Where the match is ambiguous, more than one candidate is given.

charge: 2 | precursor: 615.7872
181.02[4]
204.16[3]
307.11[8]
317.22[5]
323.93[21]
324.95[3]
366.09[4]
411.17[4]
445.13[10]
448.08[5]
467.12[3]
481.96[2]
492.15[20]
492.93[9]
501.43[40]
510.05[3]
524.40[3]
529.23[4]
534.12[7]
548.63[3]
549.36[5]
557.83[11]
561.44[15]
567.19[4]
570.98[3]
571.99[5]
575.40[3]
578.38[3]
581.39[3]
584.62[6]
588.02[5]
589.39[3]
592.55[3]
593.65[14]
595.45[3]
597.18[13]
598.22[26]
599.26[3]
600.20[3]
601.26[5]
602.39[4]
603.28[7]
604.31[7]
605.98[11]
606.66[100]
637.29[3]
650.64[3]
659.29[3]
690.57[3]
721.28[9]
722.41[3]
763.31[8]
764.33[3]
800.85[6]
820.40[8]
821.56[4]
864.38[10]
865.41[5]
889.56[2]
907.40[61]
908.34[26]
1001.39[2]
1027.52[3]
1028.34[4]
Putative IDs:
* YC(cam)SVC(cam)LMLGK [99%]
Elemental formula: C52H87N13O15S3
Calculated mass: 1229.5607 Da
Mass error: -0.7 ppm
Intensity explained: 49%
Bond coverage: 6 of 9
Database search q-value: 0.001
Fragment matches:
204.16 y2
317.22 y3
323.93 b2
445.13 y8-H2O^2+
492.15 b4-H2O
510.05 b4
561.44 y5
606.66 precursor-H2O^2+
721.28 y6
722.41 y6 iso1
820.40 y7
821.56 y7 iso1
907.40 y8
908.34 y8 iso1
1027.52 b8

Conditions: The sample was prepared from Vibrio cholerae. Sample conditions: strain: N16961 (El Tor O1); material: culture supernatant; genotype: wild type; medium: LB broth; fraction: gel segment 10. The proteins were cleaved with trypsin. Acquisition instrument: LTQ Orbitrap Velos. Expect fragment mass errors of up to 0.5 m/z.